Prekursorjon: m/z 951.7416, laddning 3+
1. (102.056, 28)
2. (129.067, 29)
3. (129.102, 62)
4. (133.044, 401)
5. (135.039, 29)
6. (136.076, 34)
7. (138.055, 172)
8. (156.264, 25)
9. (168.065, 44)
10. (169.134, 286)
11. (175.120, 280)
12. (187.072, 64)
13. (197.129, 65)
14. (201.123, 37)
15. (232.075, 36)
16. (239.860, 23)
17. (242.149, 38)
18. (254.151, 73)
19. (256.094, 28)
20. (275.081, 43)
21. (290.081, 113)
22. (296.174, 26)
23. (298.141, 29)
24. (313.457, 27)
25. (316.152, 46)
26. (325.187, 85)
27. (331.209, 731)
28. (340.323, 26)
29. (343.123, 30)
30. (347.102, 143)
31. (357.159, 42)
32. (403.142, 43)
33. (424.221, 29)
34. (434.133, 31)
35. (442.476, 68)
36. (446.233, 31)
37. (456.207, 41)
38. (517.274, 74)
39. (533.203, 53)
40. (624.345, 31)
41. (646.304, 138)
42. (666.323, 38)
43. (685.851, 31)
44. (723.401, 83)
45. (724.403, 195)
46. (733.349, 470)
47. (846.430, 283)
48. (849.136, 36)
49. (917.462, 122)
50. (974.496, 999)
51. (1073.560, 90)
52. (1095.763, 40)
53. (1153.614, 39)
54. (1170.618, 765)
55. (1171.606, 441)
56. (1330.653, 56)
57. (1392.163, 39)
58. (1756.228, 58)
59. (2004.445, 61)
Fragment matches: y1 (175.120) | y3 (331.209) | y4 (446.233) | y5 (517.274) | y6 (646.304) | y7 (733.349) | y8 (846.430) | y9 (917.462) | y10 (974.496) | y11 (1073.560) | y12 (1170.618) | y13 (1330.653) | b2 (201.123) | b3 (316.152) | b3-H2O (298.141) | int. GA (129.067) | int. PV-CO (169.134) | int. DA (187.072) | int. PV (197.129) | int. AC[+57.0215] (232.075) | int. GAI (242.149) | int. PVG (254.151) | int. NC[+57.0215] (275.081) | int. C[+57.0215]E (290.081) | int. PVGA (325.187) | int. DAC[+57.0215] (347.102) | int. C[+57.0215]PV (357.159) | int. NC[+57.0215]GA (403.142) | int. SDAC[+57.0215] (434.133) | imm(E) (102.056) | imm(C(cam)) (133.044)
Candidate: ISDAC[+57.0215]VNC[+57.0215]GAC[+57.0215]EGEC[+57.0215]PVGAISEAN[+0.9840]GVR - secure, 99%
Modifications: carbamidomethylation on C5, carbamidomethylation on C8, carbamidomethylation on C11, carbamidomethylation on C15 and deamidation on N24; Precursor mass error: +6.9 ppm; Intensity explained: 76%; Bonds covered: 14 of 26; Measured neutral mass: 2852.203 Da; Residues whose order the peaks leave open: I1-S2, A4-E14, G25-V26

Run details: Conditions of this sample: organism: Treponema sp. T19; material: cell pellet. Enzyme: trypsin. Analysis was carried out on Q Exactive.